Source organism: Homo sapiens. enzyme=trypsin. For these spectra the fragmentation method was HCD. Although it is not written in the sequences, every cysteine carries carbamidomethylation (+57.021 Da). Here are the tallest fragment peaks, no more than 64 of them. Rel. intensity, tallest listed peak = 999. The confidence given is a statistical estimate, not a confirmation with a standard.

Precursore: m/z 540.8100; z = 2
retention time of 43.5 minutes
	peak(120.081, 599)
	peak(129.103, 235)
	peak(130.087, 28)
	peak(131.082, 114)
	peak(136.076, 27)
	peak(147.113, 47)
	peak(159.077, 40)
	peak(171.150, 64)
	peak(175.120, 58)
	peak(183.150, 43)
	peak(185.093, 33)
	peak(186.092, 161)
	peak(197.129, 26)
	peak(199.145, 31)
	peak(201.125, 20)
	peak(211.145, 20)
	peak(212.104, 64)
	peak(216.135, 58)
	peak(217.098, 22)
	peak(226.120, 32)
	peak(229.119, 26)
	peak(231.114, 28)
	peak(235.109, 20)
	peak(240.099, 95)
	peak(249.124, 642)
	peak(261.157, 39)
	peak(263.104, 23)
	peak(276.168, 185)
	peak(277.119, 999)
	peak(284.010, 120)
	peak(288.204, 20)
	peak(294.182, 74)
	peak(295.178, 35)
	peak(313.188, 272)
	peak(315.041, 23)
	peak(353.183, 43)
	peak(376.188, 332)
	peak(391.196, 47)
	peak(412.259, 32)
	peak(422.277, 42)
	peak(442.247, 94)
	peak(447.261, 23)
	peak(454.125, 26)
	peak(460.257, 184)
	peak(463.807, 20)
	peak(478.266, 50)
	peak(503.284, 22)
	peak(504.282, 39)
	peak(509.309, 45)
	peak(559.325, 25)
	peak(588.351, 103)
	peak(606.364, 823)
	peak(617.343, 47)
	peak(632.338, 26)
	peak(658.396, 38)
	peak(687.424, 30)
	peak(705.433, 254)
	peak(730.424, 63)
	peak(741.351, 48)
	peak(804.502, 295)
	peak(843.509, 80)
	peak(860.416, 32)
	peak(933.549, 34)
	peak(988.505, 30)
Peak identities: 147.113 y1 +K; 294.182 y2 +F; 422.277 y3 +K; 509.309 y4 +S; 606.364 y5 +P; 705.433 y6 +V; 804.502 y7 +V; 933.549 y8 +E; 277.119 b2 +FE; 376.188 b3 +V; 129.103 y1-H2O; 130.087 y1-NH3; 588.351 y5-H2O; 687.424 y6-H2O; 249.124 a2; 171.150 internal VV-CO; 185.093 internal PS; 197.129 internal VP; 199.145 internal VV; 201.125 internal EV-CO; 216.135 internal SK; 229.119 internal EV; 295.178 internal PSK-H2O; 313.188 internal PSK; 412.259 internal VPSK; 460.257 internal PSKF; 120.081 immonium F
Sequences that fit:
* FEVVPSKFK (99%)
Modifications: none
Elemental formula: C53H81N11O13
Calculated monoisotopic mass: 1079.6015 Da
Mass error: +3.6 ppm
Share of listed intensity explained: 74%
Protein's organism: Homo sapiens
Neutral mass: 1079.605 Da